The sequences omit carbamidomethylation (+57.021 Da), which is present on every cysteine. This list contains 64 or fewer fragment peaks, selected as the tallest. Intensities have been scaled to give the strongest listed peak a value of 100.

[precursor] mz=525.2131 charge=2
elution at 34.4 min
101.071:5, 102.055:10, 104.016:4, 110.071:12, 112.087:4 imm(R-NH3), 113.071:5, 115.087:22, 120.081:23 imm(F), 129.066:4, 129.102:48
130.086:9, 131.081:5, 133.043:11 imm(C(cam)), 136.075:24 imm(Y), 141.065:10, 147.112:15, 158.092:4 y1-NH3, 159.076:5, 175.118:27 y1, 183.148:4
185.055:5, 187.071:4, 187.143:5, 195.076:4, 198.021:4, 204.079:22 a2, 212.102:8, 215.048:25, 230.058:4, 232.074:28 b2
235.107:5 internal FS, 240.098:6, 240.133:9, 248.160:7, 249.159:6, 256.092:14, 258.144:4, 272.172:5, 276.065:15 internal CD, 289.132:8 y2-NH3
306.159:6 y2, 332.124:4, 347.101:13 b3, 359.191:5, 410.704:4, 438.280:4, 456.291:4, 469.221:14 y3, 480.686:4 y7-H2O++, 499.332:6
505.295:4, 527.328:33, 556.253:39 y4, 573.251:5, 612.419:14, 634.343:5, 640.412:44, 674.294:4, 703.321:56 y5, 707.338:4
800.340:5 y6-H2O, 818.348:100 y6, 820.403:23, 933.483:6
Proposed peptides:
1) ACDFSYMR (0.99)
Mods: only the fixed ones
Chemical formula: C44H64N12O14S2
Calculated monoisotopic mass: 1048.4106 Da
Explained intensity: 48%
Cleavages seen: 6 of 7
Protein match: Beta-galactosidase-1-like protein (GLB1L, Q6UWU2)
Protein positions: 192-199
Taxon: Homo sapiens
Neutral mass: 1048.412 Da

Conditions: The sample was obtained from Homo sapiens. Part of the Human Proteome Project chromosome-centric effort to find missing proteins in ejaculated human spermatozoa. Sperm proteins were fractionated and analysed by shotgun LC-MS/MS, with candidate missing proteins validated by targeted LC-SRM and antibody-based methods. Conditions of this sample: material: ejaculated spermatozoa. The proteins underwent trypsin digestion. For these spectra the fragmentation method was HCD.